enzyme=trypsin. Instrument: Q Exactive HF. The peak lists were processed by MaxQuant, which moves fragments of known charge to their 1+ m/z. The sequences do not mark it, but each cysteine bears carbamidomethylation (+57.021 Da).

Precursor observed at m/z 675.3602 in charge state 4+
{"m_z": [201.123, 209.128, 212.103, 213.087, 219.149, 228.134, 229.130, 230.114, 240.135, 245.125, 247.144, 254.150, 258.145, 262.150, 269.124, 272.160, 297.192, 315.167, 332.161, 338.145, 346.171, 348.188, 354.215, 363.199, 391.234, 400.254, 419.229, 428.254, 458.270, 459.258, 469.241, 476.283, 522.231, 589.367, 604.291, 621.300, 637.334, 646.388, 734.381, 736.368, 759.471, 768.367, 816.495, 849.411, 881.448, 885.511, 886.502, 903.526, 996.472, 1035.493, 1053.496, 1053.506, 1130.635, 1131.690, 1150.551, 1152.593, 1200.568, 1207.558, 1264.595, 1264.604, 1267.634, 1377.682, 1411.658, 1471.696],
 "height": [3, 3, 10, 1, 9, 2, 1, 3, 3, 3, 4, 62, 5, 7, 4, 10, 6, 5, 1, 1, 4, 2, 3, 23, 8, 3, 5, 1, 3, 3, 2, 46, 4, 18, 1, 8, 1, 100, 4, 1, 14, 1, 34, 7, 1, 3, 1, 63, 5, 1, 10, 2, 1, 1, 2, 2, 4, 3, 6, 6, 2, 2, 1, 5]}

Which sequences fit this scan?
ATVFPDATHVLDFGPGGISGLGILTSR
Reliability: near certain, 99%

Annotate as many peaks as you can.
262.150  y2
363.199  y3
476.283  y4
589.367  y5
646.388  y6
759.471  y7
816.495  y8
903.526  y9
272.160  b3
419.229  b4
1267.634  b12
736.368  b14++
245.125  y2-NH3
346.171  y3-NH3
458.270  y4-H2O
459.258  y4-NH3
885.511  y9-H2O
886.502  y9-NH3
254.150  b3-H2O
391.234  a4
201.123  internal TV
212.103  internal GPG
213.087  internal PD
219.149  internal VF-CO
228.134  internal GGI
240.135  internal GIS-H2O
247.144  internal VF
258.145  internal GIS
269.124  internal GPGG
315.167  internal GGIS
469.241  internal PGGISG
522.231  internal PDATH
621.300  internal PDATHV

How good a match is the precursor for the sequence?
Error -0.3 ppm vs. calculated m/z 675.3604.

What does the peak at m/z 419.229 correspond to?
It is b4 at m/z 419.229: the first 4 residues (ATVF), charge 1+.